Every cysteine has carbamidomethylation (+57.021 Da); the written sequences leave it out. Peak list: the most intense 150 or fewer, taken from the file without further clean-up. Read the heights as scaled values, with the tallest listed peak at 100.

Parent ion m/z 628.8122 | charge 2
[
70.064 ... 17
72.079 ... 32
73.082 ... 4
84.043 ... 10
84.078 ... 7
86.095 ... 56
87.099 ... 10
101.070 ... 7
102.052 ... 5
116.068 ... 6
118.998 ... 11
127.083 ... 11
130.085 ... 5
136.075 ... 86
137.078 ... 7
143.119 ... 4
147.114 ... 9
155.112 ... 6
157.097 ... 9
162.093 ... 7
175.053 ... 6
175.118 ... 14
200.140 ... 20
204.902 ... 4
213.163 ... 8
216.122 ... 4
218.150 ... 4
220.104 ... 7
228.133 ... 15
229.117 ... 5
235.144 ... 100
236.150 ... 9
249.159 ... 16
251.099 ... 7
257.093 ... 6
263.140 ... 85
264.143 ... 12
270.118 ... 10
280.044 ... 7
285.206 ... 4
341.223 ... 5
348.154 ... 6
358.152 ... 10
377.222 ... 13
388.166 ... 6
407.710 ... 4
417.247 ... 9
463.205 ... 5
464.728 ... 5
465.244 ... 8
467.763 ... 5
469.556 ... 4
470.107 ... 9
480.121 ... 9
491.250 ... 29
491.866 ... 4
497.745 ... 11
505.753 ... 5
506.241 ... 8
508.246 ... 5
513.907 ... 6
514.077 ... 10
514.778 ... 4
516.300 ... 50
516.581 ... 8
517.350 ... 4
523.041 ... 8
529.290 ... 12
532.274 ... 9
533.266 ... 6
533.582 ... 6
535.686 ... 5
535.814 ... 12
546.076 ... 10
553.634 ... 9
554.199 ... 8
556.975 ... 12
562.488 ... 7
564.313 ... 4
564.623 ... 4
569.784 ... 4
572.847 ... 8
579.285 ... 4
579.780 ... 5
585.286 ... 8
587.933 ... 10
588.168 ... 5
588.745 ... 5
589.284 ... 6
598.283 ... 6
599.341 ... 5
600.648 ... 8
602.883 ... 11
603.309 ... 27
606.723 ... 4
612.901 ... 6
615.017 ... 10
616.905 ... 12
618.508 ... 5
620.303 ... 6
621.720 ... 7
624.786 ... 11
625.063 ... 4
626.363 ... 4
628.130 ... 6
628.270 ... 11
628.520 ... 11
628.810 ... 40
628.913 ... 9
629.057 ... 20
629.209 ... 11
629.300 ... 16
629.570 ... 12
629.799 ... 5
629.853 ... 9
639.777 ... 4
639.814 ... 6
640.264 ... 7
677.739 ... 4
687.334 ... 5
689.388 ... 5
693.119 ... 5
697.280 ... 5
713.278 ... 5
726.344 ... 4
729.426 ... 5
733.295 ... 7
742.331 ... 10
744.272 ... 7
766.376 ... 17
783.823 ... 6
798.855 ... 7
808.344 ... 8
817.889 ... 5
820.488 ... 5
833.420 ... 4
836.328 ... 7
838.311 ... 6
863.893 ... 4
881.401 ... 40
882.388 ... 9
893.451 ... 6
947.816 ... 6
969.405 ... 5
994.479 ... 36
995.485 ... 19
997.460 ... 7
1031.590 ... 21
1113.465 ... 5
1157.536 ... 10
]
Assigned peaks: V immonium (72.079) | V immonium isotope (73.082) | E-H2O immonium (84.043) | L/I immonium (86.095) | L/I immonium isotope (87.099) | Y immonium (136.075) | Y immonium isotope (137.078) | y1 (175.118) | LD internal (229.117) | a2 (235.144) | a2 isotope (236.150) | b2 (263.140) | b2 isotope (264.143) | y3 (417.247) | b4 (491.250) | y8++ (497.745) | y4 (532.274) | y9++ (579.285) | y5 (603.309) | precursor-NH3++ (620.303) | precursor++ (628.810) | y6 (766.376) | y7 (881.401) | b8 (969.405) | y8 (994.479) | y8 isotope (995.485) | y9 (1157.536)
ID: VYLDYADELR
How sure: almost certain, 99%
Could also be: none
Precursor error: +1.1 ppm
Explained intensity: 42%
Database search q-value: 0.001
Species: Haloferax mediterranei
Observed mass: 1255.610 Da
Cleavage: one end was not made by the enzyme
Stretches of unproven order: none

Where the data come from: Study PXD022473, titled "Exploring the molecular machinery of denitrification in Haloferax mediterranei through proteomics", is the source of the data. The sample was taken from Haloferax mediterranei ATCC 33500. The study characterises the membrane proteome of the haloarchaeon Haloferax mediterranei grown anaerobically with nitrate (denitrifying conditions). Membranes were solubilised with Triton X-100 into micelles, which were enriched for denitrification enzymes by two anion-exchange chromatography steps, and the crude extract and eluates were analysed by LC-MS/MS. Sample conditions: strain: R-4 (ATCC 33500); material: membrane fraction (detergent micelles); genotype: wild type; treatment: anaerobic with 50 mM nitrate (denitrifying); time: 6 days anaerobic incubation; medium: 20% salt water with 0.5% yeast extract; extract: Triton X-100 solubilised membrane proteins; method: reversed-phase peptide LC, positive ESI QTOF, Auto MS/MS. Protein cleavage by trypsin. These are CID spectra.